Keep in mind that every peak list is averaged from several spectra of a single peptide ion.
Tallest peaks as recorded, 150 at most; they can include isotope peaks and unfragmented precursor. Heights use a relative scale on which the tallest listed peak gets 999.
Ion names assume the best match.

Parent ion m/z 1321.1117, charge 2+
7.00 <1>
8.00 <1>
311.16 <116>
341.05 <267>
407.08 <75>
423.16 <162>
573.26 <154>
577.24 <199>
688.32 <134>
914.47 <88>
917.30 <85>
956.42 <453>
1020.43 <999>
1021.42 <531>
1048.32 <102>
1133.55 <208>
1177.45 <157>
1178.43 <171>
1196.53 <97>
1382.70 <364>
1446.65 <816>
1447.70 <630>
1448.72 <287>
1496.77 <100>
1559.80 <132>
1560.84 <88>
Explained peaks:
* 423.16 = y3
* 1020.43 = y9
* 1133.55 = y10
* 1446.65 = y13
* 1559.80 = y14
* 577.24 = b6-H2O
* 917.30 = b9-H2O
* 1177.45 = b11-H2O
* 1178.43 = b11-NH3
* 1021.42 = y9 M+1
* 1447.70 = y13 M+1
* 1560.84 = y14 M+1
Shortlist:
  GTSTM(+15.99)TPENFLPTDIPATWAAM(+15.99)EK (55%)

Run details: Sample source (organism): Zea mays. Tandem mass spectra were obtained by HCD. The fragment scans are low resolution (about ±0.5 m/z).